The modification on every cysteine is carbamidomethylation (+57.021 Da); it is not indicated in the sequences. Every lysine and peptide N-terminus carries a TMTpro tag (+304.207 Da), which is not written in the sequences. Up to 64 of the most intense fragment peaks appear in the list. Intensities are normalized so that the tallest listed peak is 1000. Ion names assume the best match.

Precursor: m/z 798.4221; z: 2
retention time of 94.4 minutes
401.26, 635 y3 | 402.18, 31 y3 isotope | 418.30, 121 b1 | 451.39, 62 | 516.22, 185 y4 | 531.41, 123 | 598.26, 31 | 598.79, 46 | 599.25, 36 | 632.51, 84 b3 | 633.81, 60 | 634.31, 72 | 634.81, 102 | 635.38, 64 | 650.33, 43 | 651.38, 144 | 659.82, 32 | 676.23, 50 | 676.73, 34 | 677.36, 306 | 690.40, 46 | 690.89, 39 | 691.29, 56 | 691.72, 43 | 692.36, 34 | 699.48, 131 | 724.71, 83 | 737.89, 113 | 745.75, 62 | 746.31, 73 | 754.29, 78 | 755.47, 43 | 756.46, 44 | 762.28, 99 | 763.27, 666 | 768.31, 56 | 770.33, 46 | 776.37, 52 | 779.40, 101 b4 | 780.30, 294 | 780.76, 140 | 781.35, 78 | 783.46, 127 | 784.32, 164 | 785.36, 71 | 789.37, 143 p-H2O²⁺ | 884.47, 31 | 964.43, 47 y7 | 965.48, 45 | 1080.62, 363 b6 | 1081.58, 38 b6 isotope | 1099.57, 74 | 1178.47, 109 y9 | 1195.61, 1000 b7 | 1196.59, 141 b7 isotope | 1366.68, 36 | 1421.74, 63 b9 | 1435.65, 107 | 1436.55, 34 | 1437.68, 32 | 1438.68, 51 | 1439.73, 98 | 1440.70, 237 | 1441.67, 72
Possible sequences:
1. LTLFWDDPER (prob. 98%)
Modified residues: only the fixed ones
Chemical formula: C68[13C]7H111N15[15N]2O21
Monoisotopic mass: 1594.8316 Da
Precursor error: -1.2 ppm
Cleavages seen: 6 of 9
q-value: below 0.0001
Species: Streptomyces formicae
Precursor neutral mass: 1594.830 Da

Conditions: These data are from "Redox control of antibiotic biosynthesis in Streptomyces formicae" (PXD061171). Species: Streptomyces formicae. Recorded for this sample: material: whole-cell biomass; medium: SFM agar; time: 5 days growth. Protein cleavage by trypsin. Instrument: Orbitrap Eclipse (fragmentation by CID). Low-resolution MS/MS; allow 0.5 m/z on fragment masses.